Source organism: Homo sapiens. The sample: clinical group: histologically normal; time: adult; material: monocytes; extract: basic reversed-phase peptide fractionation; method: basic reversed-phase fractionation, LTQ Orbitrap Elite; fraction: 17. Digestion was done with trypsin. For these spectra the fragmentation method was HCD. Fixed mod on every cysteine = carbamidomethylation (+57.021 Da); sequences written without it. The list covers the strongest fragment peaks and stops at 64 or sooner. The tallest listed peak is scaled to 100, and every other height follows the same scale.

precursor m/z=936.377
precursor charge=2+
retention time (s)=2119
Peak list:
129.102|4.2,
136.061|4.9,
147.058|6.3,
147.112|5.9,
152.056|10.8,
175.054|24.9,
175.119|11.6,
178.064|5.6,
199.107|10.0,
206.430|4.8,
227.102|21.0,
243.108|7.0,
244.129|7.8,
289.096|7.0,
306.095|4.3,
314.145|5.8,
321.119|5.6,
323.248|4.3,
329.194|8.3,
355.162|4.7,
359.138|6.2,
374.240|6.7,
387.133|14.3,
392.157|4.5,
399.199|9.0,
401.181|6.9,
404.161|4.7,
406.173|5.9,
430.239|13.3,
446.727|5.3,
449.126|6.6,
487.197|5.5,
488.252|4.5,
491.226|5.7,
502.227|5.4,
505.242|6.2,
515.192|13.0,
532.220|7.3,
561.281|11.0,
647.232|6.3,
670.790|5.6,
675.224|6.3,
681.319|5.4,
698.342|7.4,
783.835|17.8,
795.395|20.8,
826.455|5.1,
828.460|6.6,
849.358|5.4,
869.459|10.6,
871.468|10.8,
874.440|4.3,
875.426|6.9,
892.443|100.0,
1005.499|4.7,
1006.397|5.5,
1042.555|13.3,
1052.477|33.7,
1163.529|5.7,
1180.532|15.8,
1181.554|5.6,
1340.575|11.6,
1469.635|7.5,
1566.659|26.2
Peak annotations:
| m/z | ion |
|---|---|
| 175.119 | y1 |
| 329.194 | y3 |
| 430.239 | y4 |
| 561.281 | y5 |
| 698.342 | y6 |
| 795.395 | y7 |
| 892.443 | y8 |
| 446.727 | y8 2+ |
| 1052.477 | y9 |
| 1180.532 | y10 |
| 1340.575 | y11 |
| 670.790 | y11 2+ |
| 1566.659 | y13 |
| 783.835 | y13 2+ |
| 849.358 | y14 2+ |
| 175.054 | b1 |
| 306.095 | b2 |
| 681.319 | y6-NH3 |
| 874.440 | y8-H2O |
| 875.426 | y8-NH3 |
| 647.232 | b10-H2O 2+ |
| 147.058 | a1 |
| 199.107 | PE-CO internal |
| 227.102 | PE internal |
| 289.096 | CQ internal |
| 387.133 | PEC internal |
| 449.126 | CQC internal |
| 515.192 | PECQ internal |
| 675.224 | PECQC internal |
Matches:
1. [+43.0058]-MMPECQCPPHMTGPR (almost certain)
Modified residues: carbamylation on the N-terminus
Calculated mass: 1870.7405 Da
Matched intensity: 66%
Taxon: Homo sapiens
Neutral mass: 1870.739 Da
Stretches of unproven order: P3-E4, G13-P14